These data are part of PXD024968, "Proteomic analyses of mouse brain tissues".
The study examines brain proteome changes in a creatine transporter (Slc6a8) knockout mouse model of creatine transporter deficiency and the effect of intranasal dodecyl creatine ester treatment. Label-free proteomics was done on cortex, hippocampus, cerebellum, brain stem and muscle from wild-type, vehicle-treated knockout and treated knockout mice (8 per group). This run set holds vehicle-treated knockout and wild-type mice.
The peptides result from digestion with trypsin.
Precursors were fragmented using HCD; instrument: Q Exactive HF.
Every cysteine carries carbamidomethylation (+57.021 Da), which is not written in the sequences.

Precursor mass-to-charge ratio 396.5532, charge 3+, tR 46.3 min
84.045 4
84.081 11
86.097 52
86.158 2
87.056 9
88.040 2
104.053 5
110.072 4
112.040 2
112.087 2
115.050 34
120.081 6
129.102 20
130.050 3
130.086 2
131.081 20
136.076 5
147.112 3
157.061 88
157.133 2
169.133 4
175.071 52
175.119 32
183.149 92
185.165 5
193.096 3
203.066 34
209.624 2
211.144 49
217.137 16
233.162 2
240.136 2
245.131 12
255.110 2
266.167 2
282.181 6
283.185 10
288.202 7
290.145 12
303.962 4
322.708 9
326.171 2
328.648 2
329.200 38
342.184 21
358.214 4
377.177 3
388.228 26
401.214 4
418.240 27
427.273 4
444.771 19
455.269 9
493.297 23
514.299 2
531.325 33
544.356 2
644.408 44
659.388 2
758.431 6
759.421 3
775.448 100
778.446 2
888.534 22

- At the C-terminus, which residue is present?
  Arginine [R].

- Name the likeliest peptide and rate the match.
  SDPIMLLKDR (99%)

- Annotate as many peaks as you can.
  m/z 84.081: K-NH3 immonium
m/z 86.097: L/I immonium
m/z 88.040: D immonium
m/z 104.053: M immonium
m/z 112.087: R-NH3 immonium
m/z 175.071: a2
m/z 175.119: y1
m/z 183.149: int PI-CO
m/z 203.066: b2
m/z 209.624: y3²⁺
m/z 211.144: int PI
m/z 217.137: int IM-CO
m/z 245.131: int IM
m/z 266.167: y4²⁺
m/z 290.145: y2
m/z 322.708: y5²⁺
m/z 326.171: int DPI
m/z 329.200: y8³⁺
m/z 342.184: int PIM
m/z 358.214: int IML
m/z 388.228: y6²⁺
m/z 401.214: y3-NH3
m/z 418.240: y3
m/z 444.771: y7²⁺
m/z 455.269: int PIML
m/z 493.297: y8²⁺
m/z 514.299: y4-NH3
m/z 531.325: y4
m/z 644.408: y5
m/z 775.448: y6
m/z 888.534: y7